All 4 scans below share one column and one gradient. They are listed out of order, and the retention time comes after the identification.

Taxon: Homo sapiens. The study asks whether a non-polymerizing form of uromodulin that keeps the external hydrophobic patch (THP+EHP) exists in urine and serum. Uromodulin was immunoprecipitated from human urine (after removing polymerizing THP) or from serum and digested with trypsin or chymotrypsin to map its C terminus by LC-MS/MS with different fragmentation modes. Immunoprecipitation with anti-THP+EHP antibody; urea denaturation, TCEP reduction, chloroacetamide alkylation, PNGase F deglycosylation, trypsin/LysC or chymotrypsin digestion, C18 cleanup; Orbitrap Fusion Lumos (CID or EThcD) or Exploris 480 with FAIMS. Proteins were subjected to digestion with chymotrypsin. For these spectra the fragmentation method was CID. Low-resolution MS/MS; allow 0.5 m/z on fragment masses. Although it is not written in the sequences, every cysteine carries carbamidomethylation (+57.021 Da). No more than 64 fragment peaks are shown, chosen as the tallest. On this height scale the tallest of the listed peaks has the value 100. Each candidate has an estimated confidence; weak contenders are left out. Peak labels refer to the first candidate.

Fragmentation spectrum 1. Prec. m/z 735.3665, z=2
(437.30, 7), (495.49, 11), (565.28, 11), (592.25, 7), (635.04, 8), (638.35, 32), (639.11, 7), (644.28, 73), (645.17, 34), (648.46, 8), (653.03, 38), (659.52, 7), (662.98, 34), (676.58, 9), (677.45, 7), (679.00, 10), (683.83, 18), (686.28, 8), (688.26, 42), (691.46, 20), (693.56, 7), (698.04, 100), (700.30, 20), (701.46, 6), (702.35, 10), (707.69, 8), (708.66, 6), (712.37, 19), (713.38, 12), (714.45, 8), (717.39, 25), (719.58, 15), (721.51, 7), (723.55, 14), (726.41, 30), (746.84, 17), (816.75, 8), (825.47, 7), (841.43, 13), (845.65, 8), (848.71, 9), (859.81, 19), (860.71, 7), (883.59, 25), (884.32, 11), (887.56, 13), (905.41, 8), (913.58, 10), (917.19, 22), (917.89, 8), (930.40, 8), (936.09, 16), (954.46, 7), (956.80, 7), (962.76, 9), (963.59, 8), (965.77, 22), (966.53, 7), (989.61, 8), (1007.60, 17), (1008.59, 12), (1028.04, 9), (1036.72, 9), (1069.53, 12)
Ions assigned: [(437.30, "y3"), (565.28, "y4"), (712.37, "y5"), (825.47, "y6"), (954.46, "y7"), (1069.53, "y8"), (648.46, "y10++"), (905.41, "b8"), (653.03, "b11++"), (887.56, "b8-H2O"), (726.41, "precursor-H2O++")]
Top candidate: SSIIDELFQDRF, firm
Retention time: 151.3 min

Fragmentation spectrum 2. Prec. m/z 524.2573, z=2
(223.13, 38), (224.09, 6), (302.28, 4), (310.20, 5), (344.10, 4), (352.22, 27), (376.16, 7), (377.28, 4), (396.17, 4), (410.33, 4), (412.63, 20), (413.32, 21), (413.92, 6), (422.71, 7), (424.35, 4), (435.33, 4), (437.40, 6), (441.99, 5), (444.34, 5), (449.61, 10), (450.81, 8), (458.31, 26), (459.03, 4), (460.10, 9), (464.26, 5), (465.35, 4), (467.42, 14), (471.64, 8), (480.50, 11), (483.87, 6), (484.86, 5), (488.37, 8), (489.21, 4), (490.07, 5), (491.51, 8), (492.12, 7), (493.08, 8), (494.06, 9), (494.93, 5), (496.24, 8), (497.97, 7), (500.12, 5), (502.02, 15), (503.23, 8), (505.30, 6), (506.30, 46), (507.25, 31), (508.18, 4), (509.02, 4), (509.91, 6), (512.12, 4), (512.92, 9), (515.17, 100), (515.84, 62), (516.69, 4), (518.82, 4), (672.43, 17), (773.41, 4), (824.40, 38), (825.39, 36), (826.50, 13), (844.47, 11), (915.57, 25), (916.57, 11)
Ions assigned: [(376.16, "y4"), (505.30, "y5"), (672.43, "b7"), (773.41, "b8"), (844.47, "b9"), (915.57, "b10"), (458.31, "b10++"), (488.37, "y5-NH3"), (515.17, "precursor-H2O++"), (916.57, "b10 13C")]
Top candidate: SGAQKAETAAN, firm
Retention time: 1.8 min

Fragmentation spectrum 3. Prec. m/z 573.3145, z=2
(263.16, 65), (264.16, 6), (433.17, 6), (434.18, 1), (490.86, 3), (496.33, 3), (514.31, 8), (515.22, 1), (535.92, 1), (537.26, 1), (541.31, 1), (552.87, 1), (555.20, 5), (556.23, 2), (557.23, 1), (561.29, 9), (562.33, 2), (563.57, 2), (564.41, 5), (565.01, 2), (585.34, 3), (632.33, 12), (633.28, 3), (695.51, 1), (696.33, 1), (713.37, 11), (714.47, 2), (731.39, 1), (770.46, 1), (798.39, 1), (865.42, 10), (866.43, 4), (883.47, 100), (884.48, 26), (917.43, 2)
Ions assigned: [(263.16, "y2"), (433.17, "y4"), (561.29, "y5"), (632.33, "y6"), (514.31, "b5"), (585.34, "b6"), (713.37, "b7"), (883.47, "b9"), (496.33, "b5-H2O"), (865.42, "b9-H2O"), (564.41, "precursor-H2O++"), (434.18, "y4 13C"), (515.22, "b5 13C"), (562.33, "y5 13C"), (633.28, "y6 13C"), (714.47, "b7 13C"), (884.48, "b9 13C")]
Top candidate: LVDSVAQGIPF, firm
Retention time: 111.6 min

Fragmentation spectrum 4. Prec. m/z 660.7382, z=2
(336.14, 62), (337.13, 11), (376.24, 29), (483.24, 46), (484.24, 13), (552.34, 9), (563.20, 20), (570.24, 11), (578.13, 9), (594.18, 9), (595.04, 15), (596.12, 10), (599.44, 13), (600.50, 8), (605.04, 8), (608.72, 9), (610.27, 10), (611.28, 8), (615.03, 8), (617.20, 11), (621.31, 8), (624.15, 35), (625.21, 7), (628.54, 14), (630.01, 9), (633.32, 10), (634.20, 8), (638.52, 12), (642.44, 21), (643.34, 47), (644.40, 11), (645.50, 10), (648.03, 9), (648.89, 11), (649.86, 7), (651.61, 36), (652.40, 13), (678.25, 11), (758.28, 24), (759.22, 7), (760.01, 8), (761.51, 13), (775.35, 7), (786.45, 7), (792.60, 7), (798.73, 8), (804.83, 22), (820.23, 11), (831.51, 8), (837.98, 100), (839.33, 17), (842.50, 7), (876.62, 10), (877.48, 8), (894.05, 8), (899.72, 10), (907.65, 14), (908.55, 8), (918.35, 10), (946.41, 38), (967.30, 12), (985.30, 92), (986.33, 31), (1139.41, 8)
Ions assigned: [(336.14, "y3"), (483.24, "y4"), (643.34, "y5"), (758.28, "y6"), (918.35, "y7"), (563.20, "b4"), (678.25, "b5"), (985.30, "b7"), (1139.41, "b9"), (820.23, "b6-H2O"), (967.30, "b7-H2O"), (651.61, "precursor-H2O++"), (484.24, "y4 13C"), (644.40, "y5 13C"), (759.22, "y6 13C"), (986.33, "b7 13C")]
Top candidate: SWECDCFPGY, firm
Retention time: 92.5 min